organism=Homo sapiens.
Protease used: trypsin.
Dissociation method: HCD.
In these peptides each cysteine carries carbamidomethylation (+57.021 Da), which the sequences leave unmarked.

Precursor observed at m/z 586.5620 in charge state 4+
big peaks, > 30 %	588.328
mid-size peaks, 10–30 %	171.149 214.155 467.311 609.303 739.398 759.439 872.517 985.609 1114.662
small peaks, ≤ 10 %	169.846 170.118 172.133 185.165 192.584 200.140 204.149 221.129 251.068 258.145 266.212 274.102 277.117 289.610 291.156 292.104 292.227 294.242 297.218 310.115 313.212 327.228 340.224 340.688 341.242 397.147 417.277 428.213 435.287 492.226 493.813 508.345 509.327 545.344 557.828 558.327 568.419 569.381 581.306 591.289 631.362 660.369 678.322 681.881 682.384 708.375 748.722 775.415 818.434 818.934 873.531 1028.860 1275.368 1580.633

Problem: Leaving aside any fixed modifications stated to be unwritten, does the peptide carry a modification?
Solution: None.

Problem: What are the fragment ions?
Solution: 545.344 [y4], 660.369 [y5 +D], 759.439 [y6 +V], 872.517 [y7 +L], 985.609 [y8 +L], 1114.662 [y9 +E], 557.828 [y9 2+], 631.362 [y10 2+ +F], 681.881 [y11 2+ +T], 739.398 [y12 2+ +D], 818.434 [y14 2+ +SA], 748.722 [y20 3+], 609.303 [b6], 708.375 [b7 +V], 258.145 [y2-H2O], 591.289 [b6-H2O], 581.306 [a6], 274.102 [int SAD], 310.115 [int DGH], 397.147 [int DGHS], 558.327 [y9 2+ M+1], 818.934 [y14 2+ M+1]

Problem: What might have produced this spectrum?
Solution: VDGHSLVSADTFELLVDRLEK (0.99)

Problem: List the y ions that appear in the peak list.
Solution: y4, y5, y6, y7, y8, y9, y10, y11, y12, y14 and y20.

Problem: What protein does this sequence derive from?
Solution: Bromodomain and PHD finger-containing protein 3 (BRPF3, Q9ULD4), residues 173 to 193.

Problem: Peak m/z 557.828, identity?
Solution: m/z 557.828: y9 2+, the last 9 residues (ELLVDRLEK), charge 2+.